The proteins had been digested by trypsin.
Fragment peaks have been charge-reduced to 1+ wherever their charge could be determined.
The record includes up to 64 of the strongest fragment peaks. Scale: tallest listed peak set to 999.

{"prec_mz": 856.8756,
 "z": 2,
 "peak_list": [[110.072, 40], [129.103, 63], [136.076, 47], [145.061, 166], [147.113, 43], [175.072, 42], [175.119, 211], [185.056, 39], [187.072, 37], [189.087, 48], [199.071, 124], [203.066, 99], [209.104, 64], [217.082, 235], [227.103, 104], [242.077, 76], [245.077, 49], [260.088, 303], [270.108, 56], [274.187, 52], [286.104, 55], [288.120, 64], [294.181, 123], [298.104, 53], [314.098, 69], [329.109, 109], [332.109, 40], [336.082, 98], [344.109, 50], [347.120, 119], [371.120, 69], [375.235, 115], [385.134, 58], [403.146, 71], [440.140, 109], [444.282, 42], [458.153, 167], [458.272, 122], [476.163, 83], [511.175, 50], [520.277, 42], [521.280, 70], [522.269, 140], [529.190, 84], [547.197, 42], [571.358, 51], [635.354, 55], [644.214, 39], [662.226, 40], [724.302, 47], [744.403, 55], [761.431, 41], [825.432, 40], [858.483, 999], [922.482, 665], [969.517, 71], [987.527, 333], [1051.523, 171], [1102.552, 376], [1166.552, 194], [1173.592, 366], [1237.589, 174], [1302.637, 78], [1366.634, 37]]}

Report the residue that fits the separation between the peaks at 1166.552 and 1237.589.
Spacing 71.037 -> alanine (A), residue mass 71.037.

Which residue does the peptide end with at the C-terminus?
Arginine, i.e. R.

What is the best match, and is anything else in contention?
SGDSEADEPW(kyn)IM(ox)TVR
How sure: 90%

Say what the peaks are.
145.061  b2
175.119  y1
242.077  b3-H2O
260.088  b3
270.108  SEA-H2O internal
274.187  y2
288.120  SEA internal
314.098  DSE-H2O internal
329.109  b4-H2O
332.109  DSE internal
347.120  b4
375.235  y3
403.146  DSEA internal
458.153  b5-H2O
458.272  y4-CH4SO
476.163  b5
522.269  y4
529.190  b6-H2O
547.197  b6
571.358  y5-CH4SO
635.354  y5
644.214  b7-H2O
662.226  b7
761.431  y6-CH4SO
825.432  y6
858.483  y7-CH4SO
922.482  y7
987.527  y8-CH4SO
1051.523  y8
1102.552  y9-CH4SO
1166.552  y9
1173.592  y10-CH4SO
1237.589  y10
1302.637  y11-CH4SO
1366.634  y11

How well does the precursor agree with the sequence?
With a calculated m/z of 856.8752, the error comes to +0.4 ppm.

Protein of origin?
non-specific serine/threonine protein kinase (LOC118273005, A0A9R0D9S7, Spodoptera frugiperda), residues 395 to 409; number of other genes with the same peptide: 2.

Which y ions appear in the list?
y1, y2, y3, y4, y5, y6, y7, y8, y9, y10 and y11.

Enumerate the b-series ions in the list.
b2, b3, b4, b5, b6 and b7.